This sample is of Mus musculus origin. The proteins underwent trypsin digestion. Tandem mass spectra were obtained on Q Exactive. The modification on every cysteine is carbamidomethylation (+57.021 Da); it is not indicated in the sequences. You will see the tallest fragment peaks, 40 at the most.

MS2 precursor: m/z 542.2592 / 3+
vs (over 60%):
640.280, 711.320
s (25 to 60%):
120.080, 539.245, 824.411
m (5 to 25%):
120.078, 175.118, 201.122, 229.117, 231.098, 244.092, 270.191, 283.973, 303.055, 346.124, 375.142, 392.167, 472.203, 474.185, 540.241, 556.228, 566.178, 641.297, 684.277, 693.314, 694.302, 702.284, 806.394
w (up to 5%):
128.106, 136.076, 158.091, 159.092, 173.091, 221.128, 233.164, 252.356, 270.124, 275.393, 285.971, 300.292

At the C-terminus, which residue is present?
Arginine, symbol R.

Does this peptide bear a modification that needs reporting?
No modification to report.

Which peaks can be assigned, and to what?
y1 +R = 175.118 | y3 +CG = 392.167 | y4 +F = 539.245 | y4++ = 270.124 | y5 +T = 640.280 | y6 +A = 711.320 | y7 +L = 824.411 | b2 +VE = 229.117 | b6 = 702.284 | y1-NH3 = 158.091 | y3-NH3 = 375.142 | y6-H2O = 693.314 | y6-NH3 = 694.302 | y7-H2O = 806.394 | b5-H2O = 556.228 | b6-H2O = 684.277 | a2 = 201.122 | int. AT = 173.091 | int. ET = 231.098 | int. DQ = 244.092 | int. TED = 346.124 | int. EDQV = 472.203 | imm F = 120.080

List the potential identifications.
#1 VETEDQVLATFCGR (confidence 99%)

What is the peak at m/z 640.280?
The m/z 640.280 peak is y5, meaning the last 5 residues (TFCGR), charge 1+.